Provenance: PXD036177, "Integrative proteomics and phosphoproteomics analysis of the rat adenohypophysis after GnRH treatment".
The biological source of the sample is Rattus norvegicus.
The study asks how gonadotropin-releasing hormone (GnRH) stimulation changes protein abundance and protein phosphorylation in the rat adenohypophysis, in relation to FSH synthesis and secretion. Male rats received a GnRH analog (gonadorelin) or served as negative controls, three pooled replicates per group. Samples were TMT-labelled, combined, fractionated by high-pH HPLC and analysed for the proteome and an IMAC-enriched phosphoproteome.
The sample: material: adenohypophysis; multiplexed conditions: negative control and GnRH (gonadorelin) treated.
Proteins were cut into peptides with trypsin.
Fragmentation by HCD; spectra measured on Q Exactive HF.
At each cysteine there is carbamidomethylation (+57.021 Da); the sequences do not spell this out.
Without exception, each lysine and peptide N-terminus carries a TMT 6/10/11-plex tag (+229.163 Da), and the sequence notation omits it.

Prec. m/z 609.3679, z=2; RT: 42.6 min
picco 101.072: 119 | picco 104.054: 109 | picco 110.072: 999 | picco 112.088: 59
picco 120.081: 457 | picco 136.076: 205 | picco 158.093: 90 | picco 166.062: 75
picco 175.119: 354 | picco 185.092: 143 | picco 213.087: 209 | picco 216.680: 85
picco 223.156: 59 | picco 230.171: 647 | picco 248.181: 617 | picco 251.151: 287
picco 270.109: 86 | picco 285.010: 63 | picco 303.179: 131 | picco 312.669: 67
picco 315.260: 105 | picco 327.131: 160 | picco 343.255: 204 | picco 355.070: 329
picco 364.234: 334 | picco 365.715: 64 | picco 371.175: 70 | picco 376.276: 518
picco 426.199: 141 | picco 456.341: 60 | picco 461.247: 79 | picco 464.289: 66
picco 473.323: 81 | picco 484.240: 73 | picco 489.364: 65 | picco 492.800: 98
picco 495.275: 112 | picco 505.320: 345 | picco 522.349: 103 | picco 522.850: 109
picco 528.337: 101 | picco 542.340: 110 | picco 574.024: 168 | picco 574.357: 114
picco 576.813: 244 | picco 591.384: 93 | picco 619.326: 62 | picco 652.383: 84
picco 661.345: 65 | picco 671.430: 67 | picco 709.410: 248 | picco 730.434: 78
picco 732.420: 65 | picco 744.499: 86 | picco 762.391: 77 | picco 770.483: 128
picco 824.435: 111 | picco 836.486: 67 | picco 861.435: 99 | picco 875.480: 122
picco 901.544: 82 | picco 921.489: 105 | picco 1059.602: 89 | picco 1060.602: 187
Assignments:
- imm Q, 101.072
- imm M, 104.054
- imm R-NH3, 112.088
- y1-NH3, 158.093
- y1, 175.119
- intact tag, 230.171
- a1, 315.260
- b1, 343.255
- b2, 456.341
- b4, 671.430
- y7, 762.391
- y8, 875.480
- b6, 901.544
Interpretation: LIQSVMAAR
How sure: 90%
Monoisotopic mass: 1216.7165 Da; Explained intensity: 20%; Cleavages seen: 5 of 8; Protein's organism: Rattus norvegicus; Precursor neutral mass: 1216.721 Da; Residues the ladder does not order: Q3-S4, V5-M6